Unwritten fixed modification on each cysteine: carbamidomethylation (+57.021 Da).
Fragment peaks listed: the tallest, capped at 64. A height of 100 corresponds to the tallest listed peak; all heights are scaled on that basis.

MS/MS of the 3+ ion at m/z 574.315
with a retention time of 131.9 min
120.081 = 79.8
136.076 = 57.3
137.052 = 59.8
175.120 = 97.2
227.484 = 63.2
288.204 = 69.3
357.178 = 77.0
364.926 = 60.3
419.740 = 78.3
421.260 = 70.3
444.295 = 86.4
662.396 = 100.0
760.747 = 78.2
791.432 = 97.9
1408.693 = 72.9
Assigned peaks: {"y1+": 175.120, "y3+": 421.260, "y5+": 662.396, "y6+": 791.432, "b3+": 357.178, "imm(F)": 120.081, "imm(Y)": 136.076}
Top candidate: QDISLPYLEQLFVR
Assignment confidence: 0.90
Modified residues: none
Formula: C80H125N19O23
Calculated monoisotopic mass: 1719.9196 Da
Taxon: Paracoccus denitrificans
Measured neutral mass: 1719.923 Da
Order not shown by the fragments: Q1-I3, S4-L8, Q10-L11, F12-V13

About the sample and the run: The sample comes from Paracoccus denitrificans PD1222. Mid-exponential cells in minimal medium with succinate or glycolate; SDS lysis with heat and sonication, TCEP reduction, iodoacetamide alkylation, SP3 cleanup, trypsin digestion, C18 desalting; LC-MS/MS on Q Exactive. Sample details: strain: PD1222; material: cells; time: mid-exponential phase; extract: SDS lysate, tryptic peptides (SP3). The proteins had been digested by trypsin. Mass spectrometer: Q Exactive.